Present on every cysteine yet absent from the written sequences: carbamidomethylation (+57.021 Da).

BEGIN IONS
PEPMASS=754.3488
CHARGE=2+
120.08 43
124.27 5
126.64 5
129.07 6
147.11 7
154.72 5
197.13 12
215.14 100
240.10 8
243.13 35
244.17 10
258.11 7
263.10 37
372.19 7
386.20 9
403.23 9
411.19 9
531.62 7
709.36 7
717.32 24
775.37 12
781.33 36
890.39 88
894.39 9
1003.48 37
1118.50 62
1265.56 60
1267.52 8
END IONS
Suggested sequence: EIFDLDENEQQK
Est. probability: 99%
Mods: none
Intensity explained: 79%
Bonds covered: 7 of 11
Species: Trichoplusia ni
Measured neutral mass: 1506.683 Da
Order not fixed by the main ion series: E1-I2, E7-E9
Fragment annotation: 120.08 -> Imm-F, 147.11 -> y1, 215.14 -> a2, 240.10 -> int(EQ-H2O), 243.13 -> b2, 258.11 -> int(EQ), 263.10 -> int(FD), 372.19 -> b3-H2O, 386.20 -> y3-NH3, 403.23 -> y3, 775.37 -> y6, 890.39 -> y7, 1003.48 -> y8, 1118.50 -> y9, 1265.56 -> y10

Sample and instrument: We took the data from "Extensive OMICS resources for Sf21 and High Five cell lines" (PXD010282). The study's record names Spodoptera frugiperda and Trichoplusia ni. Conditions of this sample: strain: High Five; material: cells; extract: tryptic peptides, high pH reversed-phase prefractionated; method: MaxQuant Andromeda peak list, HCD FTMS. Peptides were produced with trypsin as the protease. Peaks come from MaxQuant's processed lists, in which most multiply charged fragments are given as 1+.